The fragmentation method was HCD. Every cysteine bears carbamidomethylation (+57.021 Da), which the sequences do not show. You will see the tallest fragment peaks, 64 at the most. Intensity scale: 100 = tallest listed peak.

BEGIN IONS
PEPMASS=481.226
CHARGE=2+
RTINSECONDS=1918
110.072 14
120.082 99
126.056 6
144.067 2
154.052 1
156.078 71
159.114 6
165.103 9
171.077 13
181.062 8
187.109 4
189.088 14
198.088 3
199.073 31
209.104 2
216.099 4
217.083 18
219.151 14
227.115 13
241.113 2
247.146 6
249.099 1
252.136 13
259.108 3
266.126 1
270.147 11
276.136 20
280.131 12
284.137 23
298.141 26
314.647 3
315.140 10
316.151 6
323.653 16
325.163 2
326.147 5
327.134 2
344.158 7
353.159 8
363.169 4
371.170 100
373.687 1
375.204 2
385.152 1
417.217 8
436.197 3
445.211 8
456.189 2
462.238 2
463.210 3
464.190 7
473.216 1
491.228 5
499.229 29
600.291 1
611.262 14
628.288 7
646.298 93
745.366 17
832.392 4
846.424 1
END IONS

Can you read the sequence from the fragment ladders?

The precursor at m/z 481.226 with charge 2+ has a neutral mass of 960.437 Da.

From the C-terminus, the y series, with water plus one proton (19.018) as its origin:
y1 156.078: +137.060 = H
y2 227.115: +71.037 = A
y3 284.137: +57.022 = G
y4 371.170: +87.033 = S
y5 499.229: +128.059 = Q
y6 646.298: +147.069 = F
y7 745.366: +99.068 = V
y8 832.392: +87.026 = S
Step from the last y ion to MH+: 129.05 = E

From the N-terminus, the b series, with one proton (1.007) as its origin:
b2 217.083: +216.076 = tentatively D + T, or E + S, order unknown
b3 316.151: +99.068 = V

The matching sequence is ESVFQSGAH, which has a calculated mass of 960.430 Da.

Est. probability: 99%
Assigned peaks: 156.078 is y1 +H, 227.115 is y2 +A, 284.137 is y3 +G, 371.170 is y4 +S, 499.229 is y5 +Q, 646.298 is y6 +F, 323.653 is y6²⁺, 745.366 is y7 +V, 832.392 is y8 +S, 217.083 is b2 +ES, 316.151 is b3 +V, 209.104 is y2-H2O, 266.126 is y3-H2O, 353.159 is y4-H2O, 241.113 is y5-H2O²⁺, 628.288 is y6-H2O, 314.647 is y6-H2O²⁺, 315.140 is y6-NH3²⁺, 199.073 is b2-H2O, 298.141 is b3-H2O, 445.211 is b4-H2O, 189.088 is a2, 159.114 is internal SV-CO, 187.109 is internal SV, 198.088 is internal QS-H2O, 216.099 is internal QS, 219.151 is internal VF-CO, 247.146 is internal VF, 276.136 is internal FQ, 344.158 is internal QSGA, 363.169 is internal FQS, 375.204 is internal VFQ, 462.238 is internal SVFQ, 110.072 is H immonium, 120.082 is F immonium